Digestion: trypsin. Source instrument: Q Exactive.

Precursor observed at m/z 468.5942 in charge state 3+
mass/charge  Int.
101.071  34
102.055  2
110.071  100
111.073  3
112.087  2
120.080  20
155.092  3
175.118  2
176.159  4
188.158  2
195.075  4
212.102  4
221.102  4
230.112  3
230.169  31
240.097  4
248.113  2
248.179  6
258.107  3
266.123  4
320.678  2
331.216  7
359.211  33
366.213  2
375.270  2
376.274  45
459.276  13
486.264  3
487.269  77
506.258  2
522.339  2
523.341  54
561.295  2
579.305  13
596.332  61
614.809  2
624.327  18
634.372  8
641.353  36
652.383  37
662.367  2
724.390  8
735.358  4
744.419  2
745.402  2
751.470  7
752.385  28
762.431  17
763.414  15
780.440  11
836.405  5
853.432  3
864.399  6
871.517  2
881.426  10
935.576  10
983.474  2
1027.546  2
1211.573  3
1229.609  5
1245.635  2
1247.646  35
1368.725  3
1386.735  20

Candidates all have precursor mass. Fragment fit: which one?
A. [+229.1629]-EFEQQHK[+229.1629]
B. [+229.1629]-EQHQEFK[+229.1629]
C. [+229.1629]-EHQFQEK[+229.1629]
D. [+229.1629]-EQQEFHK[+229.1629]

Option B.

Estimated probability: 0.99
Fragment annotation:
* 101.071 = immonium Q
* 102.055 = immonium E
* 110.071 = immonium H
* 111.073 = immonium H isotope
* 120.080 = immonium F
* 230.112 = int(QE-CO)
* 230.169 = cleaved tag
* 240.097 = int(QE-H2O)
* 258.107 = int(QE)
* 266.123 = int(QH)
* 331.216 = a1+
* 359.211 = b1+
* 376.274 = y1+
* 459.276 = a2+
* 487.269 = b2+
* 523.341 = y2+
* 596.332 = a3+
* 624.327 = b3+
* 634.372 = y3-H2O+
* 652.383 = y3+
* 724.390 = a4+
* 735.358 = b4-NH3+
* 752.385 = b4+
* 762.431 = y4-H2O+
* 763.414 = y4-NH3+
* 780.440 = y4+
* 853.432 = a5+
* 864.399 = b5-NH3+
* 881.426 = b5+
* 1027.546 = y6-H2O+